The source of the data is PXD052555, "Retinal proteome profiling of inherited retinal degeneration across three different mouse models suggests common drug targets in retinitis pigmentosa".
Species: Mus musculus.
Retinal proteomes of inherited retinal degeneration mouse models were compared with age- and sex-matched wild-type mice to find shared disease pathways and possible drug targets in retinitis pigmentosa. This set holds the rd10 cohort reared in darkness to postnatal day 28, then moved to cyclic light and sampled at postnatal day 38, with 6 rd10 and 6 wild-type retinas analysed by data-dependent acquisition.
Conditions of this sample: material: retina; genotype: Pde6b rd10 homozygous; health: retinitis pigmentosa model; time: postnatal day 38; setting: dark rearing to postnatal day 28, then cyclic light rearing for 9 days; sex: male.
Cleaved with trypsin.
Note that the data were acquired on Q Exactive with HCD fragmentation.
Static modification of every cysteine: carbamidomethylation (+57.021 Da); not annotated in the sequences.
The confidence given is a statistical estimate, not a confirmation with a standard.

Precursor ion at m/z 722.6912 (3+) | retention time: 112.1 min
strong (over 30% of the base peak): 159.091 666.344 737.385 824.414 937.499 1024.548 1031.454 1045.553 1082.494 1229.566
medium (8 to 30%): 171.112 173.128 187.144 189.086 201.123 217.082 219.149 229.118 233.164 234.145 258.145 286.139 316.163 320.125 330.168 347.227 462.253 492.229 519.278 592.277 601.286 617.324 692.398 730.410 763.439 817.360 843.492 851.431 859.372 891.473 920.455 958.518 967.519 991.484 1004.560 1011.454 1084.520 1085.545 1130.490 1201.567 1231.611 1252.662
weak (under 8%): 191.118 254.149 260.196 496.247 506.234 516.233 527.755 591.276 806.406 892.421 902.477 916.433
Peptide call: VASILHDDCAFLSAFGDLSK (confident)
Modified residues: only the fixed ones | Molecular formula: C96H148N24O31S | Precursor mass error: +2.5 ppm | Matched intensity: 51% | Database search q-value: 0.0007 | Protein: Endoplasmic reticulum resident protein 44 (Erp44, Q9D1Q6) | Location: 181-200 | Protein's organism: Mus musculus | Neutral mass: 2165.052 Da
Peaks accounted for: 234.145 y2 +SK | 347.227 y3 +L | 462.253 y4 +D | 519.278 y5 +G | 666.344 y6 +F | 737.385 y7 +A | 824.414 y8 +S | 937.499 y9 +L | 171.112 b2 +VA | 258.145 b3 +S | 851.431 b8 | 1011.454 b9 +C | 506.234 b9++ | 1082.494 b10 +A | 1229.566 b11 +F | 806.406 y8-H2O | 1201.567 a11 | 173.128 int. SI-CO | 201.123 int. SI | 229.118 int. DL | 286.139 int. GDL | 320.125 int. FGD | 492.229 int. CAFL